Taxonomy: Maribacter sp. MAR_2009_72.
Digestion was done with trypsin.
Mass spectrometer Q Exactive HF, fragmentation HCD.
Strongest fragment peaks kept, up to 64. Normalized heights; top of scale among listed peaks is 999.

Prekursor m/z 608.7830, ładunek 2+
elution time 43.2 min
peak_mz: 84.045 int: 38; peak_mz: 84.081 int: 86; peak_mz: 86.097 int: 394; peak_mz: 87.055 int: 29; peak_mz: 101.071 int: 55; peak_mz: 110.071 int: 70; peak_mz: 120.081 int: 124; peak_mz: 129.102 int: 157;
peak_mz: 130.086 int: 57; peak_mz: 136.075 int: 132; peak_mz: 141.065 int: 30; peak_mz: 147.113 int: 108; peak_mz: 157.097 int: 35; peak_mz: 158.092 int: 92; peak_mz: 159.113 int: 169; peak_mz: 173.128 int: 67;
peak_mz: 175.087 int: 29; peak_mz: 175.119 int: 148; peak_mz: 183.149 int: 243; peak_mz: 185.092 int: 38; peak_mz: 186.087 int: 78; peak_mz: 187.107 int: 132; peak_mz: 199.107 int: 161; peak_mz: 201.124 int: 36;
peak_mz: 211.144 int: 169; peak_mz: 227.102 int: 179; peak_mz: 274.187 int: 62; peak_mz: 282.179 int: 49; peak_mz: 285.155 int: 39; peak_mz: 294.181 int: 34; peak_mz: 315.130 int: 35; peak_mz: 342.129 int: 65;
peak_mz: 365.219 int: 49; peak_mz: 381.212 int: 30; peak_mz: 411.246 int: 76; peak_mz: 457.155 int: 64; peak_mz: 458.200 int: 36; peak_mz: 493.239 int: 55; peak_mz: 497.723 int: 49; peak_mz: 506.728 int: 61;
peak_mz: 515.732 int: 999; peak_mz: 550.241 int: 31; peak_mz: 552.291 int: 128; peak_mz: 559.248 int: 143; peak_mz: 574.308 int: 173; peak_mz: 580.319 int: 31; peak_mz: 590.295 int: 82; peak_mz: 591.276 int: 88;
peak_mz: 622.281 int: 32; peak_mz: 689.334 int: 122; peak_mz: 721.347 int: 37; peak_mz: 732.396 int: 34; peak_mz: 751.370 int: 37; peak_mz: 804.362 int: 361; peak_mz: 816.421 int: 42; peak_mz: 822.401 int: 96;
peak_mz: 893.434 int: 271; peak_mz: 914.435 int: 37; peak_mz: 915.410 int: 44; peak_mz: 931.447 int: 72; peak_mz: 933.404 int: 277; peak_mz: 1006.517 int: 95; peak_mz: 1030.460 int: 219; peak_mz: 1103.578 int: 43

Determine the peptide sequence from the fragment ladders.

The precursor has m/z 608.7830 and charge 2+, which gives a neutral mass of 1215.551 Da.

y ions in order from the C-terminus, measured from water plus a proton (19.018):
y1 175.119: +156.101 = R
y2 274.187: +99.068 = V
y3 411.246: +137.059 = H
y4 574.308: +163.062 = Y
y5 689.334: +115.026 = D
y6 804.362: +115.028 = D
y7 933.404: +129.042 = E
y8 1030.460: +97.056 = P
The gap from the last y ion to the whole peptide (MH+) is 186.10, which corresponds to a mass that would fit W, or S + V

Partial sequence: {186.10}PEDDYHVR.

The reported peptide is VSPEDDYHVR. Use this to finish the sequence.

186.10 = VS (calculated 186.100)
Total: 1215.552 Da calculated, 1215.551 Da from the precursor.

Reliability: near certain, 99%
Fragment matches:
y1 175.119
y2 274.187
y3 411.246
y4 574.308
y5 689.334
y6 804.362
y7 933.404
y8 1030.460
y8^2 515.732
y9^2 559.248
b2 187.107
y1-NH3 158.092
y7-H2O^2 458.200
y8-H2O^2 506.728
y9-H2O^2 550.241
a2 159.113
SP-CO internal 157.097
SP internal 185.092
PE-CO internal 199.107
PE internal 227.102
PED internal 342.129
PEDD internal 457.155
imm(E-H2O) 84.045
imm(H) 110.071
imm(Y) 136.075